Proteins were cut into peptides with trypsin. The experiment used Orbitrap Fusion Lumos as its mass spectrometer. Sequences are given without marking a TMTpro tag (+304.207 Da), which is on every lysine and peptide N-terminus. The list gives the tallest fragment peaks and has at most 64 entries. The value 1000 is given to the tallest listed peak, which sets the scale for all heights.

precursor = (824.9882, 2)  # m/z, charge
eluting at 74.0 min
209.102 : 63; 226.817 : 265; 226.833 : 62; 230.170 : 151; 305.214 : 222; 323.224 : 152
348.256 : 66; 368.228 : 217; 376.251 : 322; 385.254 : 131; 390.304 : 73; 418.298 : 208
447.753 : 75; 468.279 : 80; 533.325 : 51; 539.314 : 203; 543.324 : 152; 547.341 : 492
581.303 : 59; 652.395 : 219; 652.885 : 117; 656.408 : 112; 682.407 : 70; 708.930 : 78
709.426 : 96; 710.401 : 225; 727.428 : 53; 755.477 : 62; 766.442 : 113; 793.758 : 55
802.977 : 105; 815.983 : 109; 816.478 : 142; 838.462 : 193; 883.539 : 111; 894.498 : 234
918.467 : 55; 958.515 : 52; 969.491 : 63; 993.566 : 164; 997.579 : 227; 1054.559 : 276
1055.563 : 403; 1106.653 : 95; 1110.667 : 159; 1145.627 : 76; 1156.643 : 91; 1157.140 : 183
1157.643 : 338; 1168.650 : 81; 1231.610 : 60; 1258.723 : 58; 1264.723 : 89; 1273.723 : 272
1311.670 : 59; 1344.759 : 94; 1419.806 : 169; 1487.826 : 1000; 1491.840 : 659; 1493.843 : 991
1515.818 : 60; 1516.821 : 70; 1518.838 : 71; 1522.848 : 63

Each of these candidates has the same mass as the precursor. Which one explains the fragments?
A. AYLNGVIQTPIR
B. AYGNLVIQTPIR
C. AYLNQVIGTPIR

Option C, AYLNQVIGTPIR.

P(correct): 0.99
Assigned peaks: 385.254 (y3+), 543.324 (y5+), 656.408 (y6+), 755.477 (y7+), 883.539 (y8+), 997.579 (y9+), 1110.667 (y10+), 1273.723 (y11+), 376.251 (b1+), 539.314 (b2+), 652.395 (b3+), 766.442 (b4+), 894.498 (b5+), 993.566 (b6+), 1106.653 (b7+), 1264.723 (b9+), 368.228 (y3-NH3+), 348.256 (a1+), 815.983 (precursor-H2O++), 816.478 (precursor-NH3++), 305.214 (tag ion)